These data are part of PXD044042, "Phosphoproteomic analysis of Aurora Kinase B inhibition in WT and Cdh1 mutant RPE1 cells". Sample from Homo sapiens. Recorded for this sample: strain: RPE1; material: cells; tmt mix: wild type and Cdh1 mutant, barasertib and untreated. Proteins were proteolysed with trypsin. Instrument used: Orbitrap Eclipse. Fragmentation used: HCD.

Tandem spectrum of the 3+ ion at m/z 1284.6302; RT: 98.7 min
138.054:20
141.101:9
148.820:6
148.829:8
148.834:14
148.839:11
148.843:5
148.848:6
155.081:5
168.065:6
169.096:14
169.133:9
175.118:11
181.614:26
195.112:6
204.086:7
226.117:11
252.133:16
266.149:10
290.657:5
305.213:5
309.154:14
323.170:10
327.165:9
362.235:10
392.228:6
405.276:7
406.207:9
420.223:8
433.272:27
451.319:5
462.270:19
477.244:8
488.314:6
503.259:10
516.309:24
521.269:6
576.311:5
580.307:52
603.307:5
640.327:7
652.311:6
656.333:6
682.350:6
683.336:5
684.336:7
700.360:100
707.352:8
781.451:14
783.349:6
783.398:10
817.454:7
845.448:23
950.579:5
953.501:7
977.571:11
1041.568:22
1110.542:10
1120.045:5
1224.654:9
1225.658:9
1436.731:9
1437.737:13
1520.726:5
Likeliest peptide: (tmtpro)-GAM(ox)PPAPVPAGTPAPPGPATMMPDGTLGLT(ph)PPTTER (strong)
Monoisotopic mass: 3850.8670 Da
Precursor error: +0.5 ppm
Intensity explained: 63%
Cleavages seen: 8 of 35
Precursor neutral mass: 3850.869 Da
Fragment annotation:
138.054:20 ?
141.101:9 ?
148.820:6 ?
148.829:8 ?
148.834:14 ?
148.839:11 ?
148.843:5 ?
148.848:6 ?
155.081:5 ?
168.065:6 ?
169.096:14 ?
169.133:9 ?
175.118:11 y1
181.614:26 ?
195.112:6 ?
204.086:7 ?
226.117:11 internal PAG
252.133:16 internal PPG
266.149:10 internal PPA
290.657:5 ?
305.213:5 intact tag
309.154:14 ?
323.170:10 internal APPG
327.165:9 internal PAGT
362.235:10 b1
392.228:6 ?
405.276:7 a2
406.207:9 ?
420.223:8 internal PAPPG
433.272:27 b2
451.319:5 ?
462.270:19 internal PPAPV
477.244:8 ?
488.314:6 ?
503.259:10 ?
516.309:24 b3-CH4SO
521.269:6 internal PPGPAT
576.311:5 ?
580.307:52 b3
603.307:5 y5
640.327:7 ?
652.311:6 ?
656.333:6 ?
682.350:6 y6-H2O
683.336:5 y6-NH3
684.336:7 ?
700.360:100 y6
707.352:8 ?
781.451:14 b6-CH4SO
783.349:6 ?
783.398:10 y7-H3PO4
817.454:7 a6
845.448:23 b6
950.579:5 ?
953.501:7 y9-H3PO4
977.571:11 b8-CH4SO
1041.568:22 b8
1110.542:10 ?
1120.045:5 ?
1224.654:9 y12-H3PO4
1225.658:9 y12-H3PO4 isotope
1436.731:9 y14-H3PO4
1437.737:13 y14-H3PO4 isotope
1520.726:5 ?